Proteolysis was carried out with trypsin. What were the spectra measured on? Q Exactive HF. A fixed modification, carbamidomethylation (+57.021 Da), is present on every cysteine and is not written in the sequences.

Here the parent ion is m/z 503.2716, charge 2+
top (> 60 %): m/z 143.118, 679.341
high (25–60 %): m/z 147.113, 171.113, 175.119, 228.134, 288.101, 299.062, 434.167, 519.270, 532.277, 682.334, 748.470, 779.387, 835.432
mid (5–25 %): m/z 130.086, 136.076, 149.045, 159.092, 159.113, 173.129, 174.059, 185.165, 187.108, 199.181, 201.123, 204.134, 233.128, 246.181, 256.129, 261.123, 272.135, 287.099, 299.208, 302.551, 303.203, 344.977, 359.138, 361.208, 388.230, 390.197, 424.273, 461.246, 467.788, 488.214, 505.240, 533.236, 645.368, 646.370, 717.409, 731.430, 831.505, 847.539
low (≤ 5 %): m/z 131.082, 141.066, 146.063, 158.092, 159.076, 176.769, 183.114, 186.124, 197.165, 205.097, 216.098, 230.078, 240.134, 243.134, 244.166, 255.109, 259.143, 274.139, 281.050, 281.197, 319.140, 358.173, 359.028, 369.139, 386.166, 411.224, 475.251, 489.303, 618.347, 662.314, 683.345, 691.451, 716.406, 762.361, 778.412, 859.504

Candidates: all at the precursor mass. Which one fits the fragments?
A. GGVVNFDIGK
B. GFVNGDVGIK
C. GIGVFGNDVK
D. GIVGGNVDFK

(C)

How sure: firm, 99%
Annotated peaks: {"130.086": "y1-NH3", "143.118": "a2", "147.113": "y1", "171.113": "b2", "228.134": "b3", "246.181": "y2", "287.099": "internal GND", "319.140": "internal FGN", "361.208": "y3", "386.166": "internal GNDV", "434.167": "internal FGND", "475.251": "y4", "532.277": "y5", "662.314": "y6-NH3", "679.341": "y6", "778.412": "y7", "835.432": "y8"}